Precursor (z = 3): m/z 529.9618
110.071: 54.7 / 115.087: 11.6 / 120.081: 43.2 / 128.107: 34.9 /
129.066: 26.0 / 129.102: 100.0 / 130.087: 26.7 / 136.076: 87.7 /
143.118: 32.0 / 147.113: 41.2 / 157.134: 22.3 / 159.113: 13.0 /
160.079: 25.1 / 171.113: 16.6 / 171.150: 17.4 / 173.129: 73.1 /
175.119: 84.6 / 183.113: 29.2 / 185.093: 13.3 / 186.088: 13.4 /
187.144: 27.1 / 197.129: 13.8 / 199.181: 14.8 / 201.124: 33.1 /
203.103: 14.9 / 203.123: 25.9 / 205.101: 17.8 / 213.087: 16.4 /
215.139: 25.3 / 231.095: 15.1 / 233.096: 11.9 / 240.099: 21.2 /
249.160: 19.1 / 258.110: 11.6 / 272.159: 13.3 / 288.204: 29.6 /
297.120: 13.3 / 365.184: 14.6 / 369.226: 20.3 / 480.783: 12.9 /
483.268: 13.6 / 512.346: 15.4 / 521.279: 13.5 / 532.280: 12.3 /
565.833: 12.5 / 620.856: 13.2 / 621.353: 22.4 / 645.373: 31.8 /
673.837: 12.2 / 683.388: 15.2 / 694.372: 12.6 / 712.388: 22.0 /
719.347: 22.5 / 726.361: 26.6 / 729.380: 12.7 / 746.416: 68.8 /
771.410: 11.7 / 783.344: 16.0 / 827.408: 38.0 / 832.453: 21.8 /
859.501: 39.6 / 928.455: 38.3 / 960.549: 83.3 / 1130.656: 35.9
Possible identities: {"VTEQGITLTDVQRK": "99%"}
Modified residues: none
Formula: C67H118N20O24
Calculated mass: 1586.8628 Da
Share of listed intensity explained: 38%
Bonds covered: 7 of 13
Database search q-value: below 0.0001
Order not shown by the fragments: V1-T2, E3-Q4, G5-I6, D10-R13
Peak assignments:
129.102 y1-H2O
960.549 y8
173.129 a2
746.416 y6
147.113 y1
859.501 y7
1130.656 y10
201.124 b2
645.373 y5
183.113 b2-H2O
130.087 y1-NH3
621.353 y11-NH3(2+)
712.388 b13-H2O(2+)
272.159 int GIT
620.856 y11-H2O(2+)
480.783 y8(2+)
729.380 b7
565.833 y10(2+)

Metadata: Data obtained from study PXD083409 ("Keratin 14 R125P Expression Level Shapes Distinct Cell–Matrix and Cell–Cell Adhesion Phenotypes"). The sample under study is from Homo sapiens. The sample: material: integrin adhesion complexes from keratinocytes; time: 72 h culture; extract: DTBP-crosslinked integrin adhesion complex isolation, in-gel trypsin digestion. Digestion was done with trypsin. For these measurements the instrument was Q Exactive HF.